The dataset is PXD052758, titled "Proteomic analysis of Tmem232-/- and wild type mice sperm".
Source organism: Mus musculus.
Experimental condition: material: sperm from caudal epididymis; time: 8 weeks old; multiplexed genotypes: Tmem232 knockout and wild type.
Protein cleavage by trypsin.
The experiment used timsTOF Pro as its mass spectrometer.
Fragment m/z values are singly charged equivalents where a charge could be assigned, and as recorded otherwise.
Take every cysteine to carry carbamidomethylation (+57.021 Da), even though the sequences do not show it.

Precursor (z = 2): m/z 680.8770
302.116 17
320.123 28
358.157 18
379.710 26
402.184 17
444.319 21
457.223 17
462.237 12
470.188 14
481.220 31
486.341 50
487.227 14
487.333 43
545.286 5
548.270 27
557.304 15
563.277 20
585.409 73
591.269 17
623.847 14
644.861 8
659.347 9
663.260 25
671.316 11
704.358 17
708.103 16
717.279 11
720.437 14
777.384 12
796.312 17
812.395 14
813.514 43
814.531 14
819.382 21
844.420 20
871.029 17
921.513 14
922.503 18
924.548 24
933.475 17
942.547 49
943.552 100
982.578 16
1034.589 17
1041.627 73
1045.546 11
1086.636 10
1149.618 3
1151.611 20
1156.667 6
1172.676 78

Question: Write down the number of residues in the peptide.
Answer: 12 residues.

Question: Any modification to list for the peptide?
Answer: No, there is none to report.

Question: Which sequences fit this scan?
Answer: STMVEDLVVLVR (prob. 0.99)

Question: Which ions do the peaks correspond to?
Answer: 302.116 -> b3-18, 320.123 -> b3, 358.157 -> internal-EDL, 486.341 -> y4, 585.409 -> y5, 663.260 -> b6, 813.514 -> y7, 924.548 -> y8-18, 942.547 -> y8, 1041.627 -> y9, 1172.676 -> y10

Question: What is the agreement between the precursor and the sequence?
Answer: The m/z should be 680.8789 in theory, so the error is -2.7 ppm.

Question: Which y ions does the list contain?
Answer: y4, y5, y7, y8, y9 and y10.

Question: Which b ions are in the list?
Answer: b3 and b6.